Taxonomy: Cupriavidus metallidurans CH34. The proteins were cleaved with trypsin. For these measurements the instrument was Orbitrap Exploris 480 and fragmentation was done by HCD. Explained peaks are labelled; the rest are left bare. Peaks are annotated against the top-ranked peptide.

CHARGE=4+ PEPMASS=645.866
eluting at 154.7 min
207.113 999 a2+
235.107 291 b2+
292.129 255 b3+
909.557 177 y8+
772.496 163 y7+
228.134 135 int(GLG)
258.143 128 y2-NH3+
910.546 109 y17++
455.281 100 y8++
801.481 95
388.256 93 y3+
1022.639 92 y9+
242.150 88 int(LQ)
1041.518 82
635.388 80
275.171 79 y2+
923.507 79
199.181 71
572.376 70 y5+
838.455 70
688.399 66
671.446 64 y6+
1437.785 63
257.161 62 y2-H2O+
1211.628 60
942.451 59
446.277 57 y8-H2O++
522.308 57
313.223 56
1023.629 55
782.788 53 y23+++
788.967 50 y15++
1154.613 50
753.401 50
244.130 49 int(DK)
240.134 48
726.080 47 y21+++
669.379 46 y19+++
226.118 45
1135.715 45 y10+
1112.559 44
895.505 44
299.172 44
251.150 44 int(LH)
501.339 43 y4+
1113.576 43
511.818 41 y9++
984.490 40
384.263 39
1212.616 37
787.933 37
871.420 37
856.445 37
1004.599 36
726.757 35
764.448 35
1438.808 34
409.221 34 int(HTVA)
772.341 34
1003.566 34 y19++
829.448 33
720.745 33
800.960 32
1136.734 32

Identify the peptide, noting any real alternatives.
AYGLGIADDKN[Deamidated]GVAVILHTVAILQK
Assignment confidence: 90%

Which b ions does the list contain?
b2 and b3.

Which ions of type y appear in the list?
y2, y3, y4, y5, y6, y7, y8, y9, y10, y15, y17, y19, y21 and y23.

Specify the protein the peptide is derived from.
Carboxypeptidase G2 (CPDG2) (Rmet_0024, Q1LSG6), residues 152 to 176.